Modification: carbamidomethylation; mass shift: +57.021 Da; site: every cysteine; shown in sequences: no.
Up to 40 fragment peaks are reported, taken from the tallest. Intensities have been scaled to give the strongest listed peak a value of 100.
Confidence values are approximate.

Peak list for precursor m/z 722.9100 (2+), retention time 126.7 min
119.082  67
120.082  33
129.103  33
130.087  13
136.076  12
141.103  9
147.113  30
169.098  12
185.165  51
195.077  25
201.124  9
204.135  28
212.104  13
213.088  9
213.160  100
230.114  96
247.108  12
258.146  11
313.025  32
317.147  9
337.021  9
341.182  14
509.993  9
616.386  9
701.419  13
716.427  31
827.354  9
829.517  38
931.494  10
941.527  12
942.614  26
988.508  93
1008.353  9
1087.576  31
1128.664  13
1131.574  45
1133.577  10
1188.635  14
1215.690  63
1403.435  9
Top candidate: TQSDAIITQQLVK [very likely, 90%]
Elemental formula: C62H109N17O22
Explained intensity: 33%
Bonds covered: 5 of 12
Observed mass: 1443.805 Da
Interpreted peaks: 129.103 is y1-H2O, 130.087 is y1-NH3, 147.113 is y1, 212.104 is b2-H2O, 213.088 is b2-NH3, 230.114 is b2, 317.147 is b3, 716.427 is y6, 829.517 is y7, 1128.664 is y10, 1215.690 is y11

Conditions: Organism of origin: Homo sapiens. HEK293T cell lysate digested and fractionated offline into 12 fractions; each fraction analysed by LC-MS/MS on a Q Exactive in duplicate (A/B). Recorded for this sample: strain: HEK293T; material: cells; method: Q Exactive, data-dependent MS/MS. The enzyme used for digestion was trypsin. Peptide fragmentation: HCD.